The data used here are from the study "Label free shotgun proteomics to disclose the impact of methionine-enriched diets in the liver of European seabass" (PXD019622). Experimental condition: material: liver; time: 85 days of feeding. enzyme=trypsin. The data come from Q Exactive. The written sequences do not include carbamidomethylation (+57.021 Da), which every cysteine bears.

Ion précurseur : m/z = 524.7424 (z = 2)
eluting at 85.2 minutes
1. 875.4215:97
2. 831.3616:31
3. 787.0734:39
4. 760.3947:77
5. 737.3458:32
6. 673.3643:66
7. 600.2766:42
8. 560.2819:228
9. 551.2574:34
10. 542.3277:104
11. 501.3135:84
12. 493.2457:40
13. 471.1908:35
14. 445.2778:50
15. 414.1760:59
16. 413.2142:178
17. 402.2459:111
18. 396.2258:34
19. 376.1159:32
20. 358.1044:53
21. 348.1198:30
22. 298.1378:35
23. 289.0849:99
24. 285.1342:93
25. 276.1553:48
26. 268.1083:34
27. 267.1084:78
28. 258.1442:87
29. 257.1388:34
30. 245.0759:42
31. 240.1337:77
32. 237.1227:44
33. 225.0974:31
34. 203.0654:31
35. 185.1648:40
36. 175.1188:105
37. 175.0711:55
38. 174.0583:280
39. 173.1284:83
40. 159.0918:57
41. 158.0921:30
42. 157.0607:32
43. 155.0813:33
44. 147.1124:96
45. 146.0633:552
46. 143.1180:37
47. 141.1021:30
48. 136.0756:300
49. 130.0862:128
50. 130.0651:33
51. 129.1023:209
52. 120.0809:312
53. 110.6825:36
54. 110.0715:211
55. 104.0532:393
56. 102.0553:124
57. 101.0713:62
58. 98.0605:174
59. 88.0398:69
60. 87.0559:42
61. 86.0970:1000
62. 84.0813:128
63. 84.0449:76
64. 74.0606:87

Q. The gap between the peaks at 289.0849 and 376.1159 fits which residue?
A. For a gap of 87.0310, the match is serine (S), with residue mass 87.0320.

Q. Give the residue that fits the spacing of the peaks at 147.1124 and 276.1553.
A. They sit 129.0429 apart, and that matches glutamate (E) (residue mass 129.0426).

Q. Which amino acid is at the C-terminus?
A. K, that is, lysine.

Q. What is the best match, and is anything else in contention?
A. [+42.0106]-MDSIFHEK
Posterior probability: 99%

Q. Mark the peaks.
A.
Imm-E-H2O: 84.0449
Imm-K-NH3: 84.0813
Imm-L/I: 86.0970
Imm-D: 88.0398
Imm-E: 102.0553
Imm-M: 104.0532
Imm-H: 110.0715
Imm-F: 120.0809
y1-H2O+: 129.1023
y1-NH3+: 130.0862
a1+: 146.0633
y1+: 147.1124
b1+: 174.0583
DS-CO internal: 175.0711
DS internal: 203.0654
FH-CO internal: 257.1388
y2-H2O+: 258.1442
HE internal: 267.1084
y2+: 276.1553
FH internal: 285.1342
b2+: 289.0849
a3+: 348.1198
b3-H2O+: 358.1044
b3+: 376.1159
y3+: 413.2142
FHE internal: 414.1760
b4-H2O+: 471.1908
y4+: 560.2819
y5+: 673.3643
y6+: 760.3947
y7+: 875.4215

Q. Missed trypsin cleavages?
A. None were missed.

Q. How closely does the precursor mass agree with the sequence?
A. The computed m/z is 524.7420; the error is therefore +0.7 ppm.

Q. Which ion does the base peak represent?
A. mz=86.0970; ion=Imm-L/I; description=the immonium ion of leucine or isoleucine

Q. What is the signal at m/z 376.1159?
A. The peak at m/z 376.1159 comes from b3+, that is, the first 3 residues (MDS), charge 1+.